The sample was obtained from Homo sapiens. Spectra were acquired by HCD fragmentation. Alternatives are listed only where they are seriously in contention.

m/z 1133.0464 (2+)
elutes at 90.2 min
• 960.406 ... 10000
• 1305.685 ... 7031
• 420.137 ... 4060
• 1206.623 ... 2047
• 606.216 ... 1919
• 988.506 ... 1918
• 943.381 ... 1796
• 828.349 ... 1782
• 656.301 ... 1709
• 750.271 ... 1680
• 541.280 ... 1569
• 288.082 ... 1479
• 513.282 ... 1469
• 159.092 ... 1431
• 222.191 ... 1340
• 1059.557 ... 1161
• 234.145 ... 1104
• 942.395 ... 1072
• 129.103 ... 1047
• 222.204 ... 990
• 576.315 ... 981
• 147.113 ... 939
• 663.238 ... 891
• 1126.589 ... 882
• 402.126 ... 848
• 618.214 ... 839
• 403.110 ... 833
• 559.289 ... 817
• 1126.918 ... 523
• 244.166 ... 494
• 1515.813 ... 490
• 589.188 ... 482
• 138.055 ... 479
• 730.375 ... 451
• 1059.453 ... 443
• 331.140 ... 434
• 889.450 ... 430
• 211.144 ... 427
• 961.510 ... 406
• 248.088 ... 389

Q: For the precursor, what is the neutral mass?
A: 2264.078 Da; that is (m/z − 1.00728) times 2.

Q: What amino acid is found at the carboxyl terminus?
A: The residue is asparagine (N).

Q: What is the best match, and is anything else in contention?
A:
* KIGYNPDTVAFVPISGWN(+0.98)GDN (prob. 95%)

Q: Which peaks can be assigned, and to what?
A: W immonium 159.092; PI internal 211.144; y2 248.088; y3-NH3 288.082; SGW internal 331.140; y4-H2O 402.126; y4-NH3 403.110; y4 420.137; PISGW internal 541.280; b5-NH3 559.289; b5 576.315; y5-NH3 589.188; y5 606.216; PISGWN(+0.98) internal 656.301; y6 663.238; y7 750.271; b8 889.450; y9-H2O 942.395; y9-NH3 943.381; y9 960.406; b9 988.506; b10 1059.557; b11 1206.623; b12 1305.685; b14 1515.813

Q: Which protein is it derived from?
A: Elongation factor 1-alpha 1 (EEF1A1, P68104), residues 180 to 200 (other genes whose proteins hold it: 1).